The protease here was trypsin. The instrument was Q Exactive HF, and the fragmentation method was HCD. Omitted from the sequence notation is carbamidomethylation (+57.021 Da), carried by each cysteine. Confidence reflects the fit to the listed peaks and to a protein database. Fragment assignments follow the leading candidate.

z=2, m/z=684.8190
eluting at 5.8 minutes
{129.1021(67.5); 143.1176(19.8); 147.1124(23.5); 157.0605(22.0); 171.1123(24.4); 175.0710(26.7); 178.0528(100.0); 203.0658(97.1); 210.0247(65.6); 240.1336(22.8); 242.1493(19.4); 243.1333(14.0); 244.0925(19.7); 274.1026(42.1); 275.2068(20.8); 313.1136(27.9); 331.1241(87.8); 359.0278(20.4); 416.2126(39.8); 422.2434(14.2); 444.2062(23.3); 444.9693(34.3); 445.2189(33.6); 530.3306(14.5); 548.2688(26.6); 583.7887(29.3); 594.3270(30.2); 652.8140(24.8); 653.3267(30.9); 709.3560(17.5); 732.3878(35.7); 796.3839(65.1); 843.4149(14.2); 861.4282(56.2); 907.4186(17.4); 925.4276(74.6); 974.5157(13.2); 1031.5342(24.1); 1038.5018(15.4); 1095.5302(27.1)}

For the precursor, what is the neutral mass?
Neutral mass = 2 × (m/z − 1.00728) = 1367.623 Da.

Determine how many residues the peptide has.
The peptide has 13 residues.

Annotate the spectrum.
147.11 y1 +K; 275.21 y2 +K; 422.24 y3 +M(ox); 594.33 y5 +TA; 709.36 y6 +D; 796.38 y7 +S; 925.43 y8 +E; 1038.50 y9 +L; 1095.53 y10 +G; 548.27 y10 2+; 583.79 y11 2+ +A; 203.07 b2 +SD; 274.10 b3 +A; 331.12 b4 +G; 444.21 b5 +L; 129.10 y1-H2O; 530.33 y5-CH4SO; 732.39 y7-CH4SO; 861.43 y8-CH4SO; 907.42 y8-H2O; 974.52 y9-CH4SO; 1031.53 y10-CH4SO; 313.11 b4-H2O; 175.07 a2; 416.21 a5; 652.81 precursor-CH4SO 2+; 143.12 GL-CO internal; 171.11 GL internal; 242.15 AGL internal; 243.13 LE internal; 244.09 DAG internal

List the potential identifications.
1. SDAGLESDTAM(ox)KK [near certain]

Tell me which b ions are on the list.
b2, b3, b4 and b5.

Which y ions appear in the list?
y1, y2, y3, y5, y6, y7, y8, y9, y10 and y11.

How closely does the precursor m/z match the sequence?
The computed m/z is 684.8192; the error is therefore -0.3 ppm.

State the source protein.
Nucleolar RNA helicase 2 (DDX21, Q9NR30), residues 7 to 19.